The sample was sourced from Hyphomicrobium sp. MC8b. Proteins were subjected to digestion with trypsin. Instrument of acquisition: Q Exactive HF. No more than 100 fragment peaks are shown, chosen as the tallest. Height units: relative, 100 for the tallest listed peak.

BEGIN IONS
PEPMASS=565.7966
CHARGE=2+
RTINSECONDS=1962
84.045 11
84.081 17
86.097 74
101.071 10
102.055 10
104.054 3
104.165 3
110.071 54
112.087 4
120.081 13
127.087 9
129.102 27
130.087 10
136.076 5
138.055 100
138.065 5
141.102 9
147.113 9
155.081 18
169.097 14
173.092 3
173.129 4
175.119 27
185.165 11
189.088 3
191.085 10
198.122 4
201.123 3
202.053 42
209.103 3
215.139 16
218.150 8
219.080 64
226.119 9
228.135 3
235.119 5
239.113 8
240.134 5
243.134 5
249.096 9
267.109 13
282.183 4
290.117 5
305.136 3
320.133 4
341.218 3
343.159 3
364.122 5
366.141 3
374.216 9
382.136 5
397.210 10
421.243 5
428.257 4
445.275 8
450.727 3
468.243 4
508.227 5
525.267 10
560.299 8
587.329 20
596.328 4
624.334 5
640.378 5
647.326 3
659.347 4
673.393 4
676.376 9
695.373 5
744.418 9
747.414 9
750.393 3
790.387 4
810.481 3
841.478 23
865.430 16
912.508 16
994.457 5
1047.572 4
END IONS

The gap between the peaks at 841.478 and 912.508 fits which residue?
Observed 71.030, residue mass 71.037, matched to alanine (A).

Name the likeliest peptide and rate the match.
1. AM(+15.99)APALDQVAK (confidence 99%)

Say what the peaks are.
147.11,y1
218.15,y2
445.28,y4
560.30,y5
673.39,y6
744.42,y7
841.48,y8
421.24,y8^2
912.51,y9
219.08,b2
290.12,b3
129.10,y1-H2O
130.09,y1-NH3
201.12,y2-NH3
428.26,y4-NH3
155.08,b2-CH4SO
226.12,b3-CH4SO
191.09,a2
240.13,int. APA
282.18,int. PAL
343.16,int. DQV
397.21,int. PALD
525.27,int. PALDQ
624.33,int. PALDQV
84.05,imm(Q-NH3)
84.08,imm(K-NH3)
86.10,imm(L/I)
101.07,imm(Q)
104.05,imm(M)